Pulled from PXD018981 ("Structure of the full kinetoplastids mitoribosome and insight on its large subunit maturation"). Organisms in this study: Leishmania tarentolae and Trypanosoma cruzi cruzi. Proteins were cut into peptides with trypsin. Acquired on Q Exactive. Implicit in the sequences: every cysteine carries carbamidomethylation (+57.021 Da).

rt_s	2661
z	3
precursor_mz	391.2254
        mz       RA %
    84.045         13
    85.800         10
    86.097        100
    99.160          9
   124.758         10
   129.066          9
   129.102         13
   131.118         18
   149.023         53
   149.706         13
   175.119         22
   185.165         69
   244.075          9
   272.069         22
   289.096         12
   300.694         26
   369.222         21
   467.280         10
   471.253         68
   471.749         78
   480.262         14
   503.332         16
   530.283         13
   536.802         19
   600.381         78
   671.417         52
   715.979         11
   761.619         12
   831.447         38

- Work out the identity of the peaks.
  175.119 -> y(1) | 503.332 -> y(4) | 600.381 -> y(5) | 300.694 -> y(5)++ | 671.417 -> y(6) | 831.447 -> y(7) | 480.262 -> y(8)++ | 536.802 -> y(9)++ | 471.253 -> y(8)-H2O++ | 471.749 -> y(8)-NH3++ | 185.165 -> a(2) | 289.096 -> internal QC | 84.045 -> imm Q-NH3 | 86.097 -> imm L/I

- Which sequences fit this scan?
  1. VLQCAPSKLR: 99%

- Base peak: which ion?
  The annotation at m/z 86.097 is imm L/I, which stands for the immonium ion of leucine or isoleucine.